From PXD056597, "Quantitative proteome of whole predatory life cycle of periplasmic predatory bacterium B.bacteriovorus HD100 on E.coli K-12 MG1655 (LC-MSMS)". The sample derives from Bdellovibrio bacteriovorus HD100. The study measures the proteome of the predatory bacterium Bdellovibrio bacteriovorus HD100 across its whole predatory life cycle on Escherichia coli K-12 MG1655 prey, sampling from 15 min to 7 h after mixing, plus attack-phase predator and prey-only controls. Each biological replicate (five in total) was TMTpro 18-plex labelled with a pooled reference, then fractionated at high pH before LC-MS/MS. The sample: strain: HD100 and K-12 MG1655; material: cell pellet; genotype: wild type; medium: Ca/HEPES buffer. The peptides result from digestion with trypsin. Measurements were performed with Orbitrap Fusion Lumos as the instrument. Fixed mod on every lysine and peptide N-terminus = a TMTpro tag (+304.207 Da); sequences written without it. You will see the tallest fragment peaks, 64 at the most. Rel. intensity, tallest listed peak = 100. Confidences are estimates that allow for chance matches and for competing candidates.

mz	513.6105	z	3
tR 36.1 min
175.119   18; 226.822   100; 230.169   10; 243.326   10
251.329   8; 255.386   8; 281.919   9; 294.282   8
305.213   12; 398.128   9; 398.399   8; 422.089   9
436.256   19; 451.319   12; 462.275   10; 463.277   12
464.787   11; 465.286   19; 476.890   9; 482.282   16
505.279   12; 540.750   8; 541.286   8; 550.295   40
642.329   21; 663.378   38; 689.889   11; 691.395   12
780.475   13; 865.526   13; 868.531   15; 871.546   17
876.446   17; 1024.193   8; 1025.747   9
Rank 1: MNLPHTAHASR
Assignment confidence: confident
Runners-up: none found
Modified residues: only the fixed ones | Formula: C59[13C]7H108N20[15N]2O18S | Calculated monoisotopic mass: 1537.8108 Da | Cleavages seen: 6 of 10 | Protein: Putative inactivated Zn-dependent peptidase, PMBA ortholog (pmbA, Q6MPA0) | Stretches of unproven order: P4-H5, A7-S10
Ion assignments:
y1: 175.119
y5: 541.286
y6: 642.329
y8: 876.446
b1: 436.256
b2: 550.295
b3: 663.378
whole tag: 305.213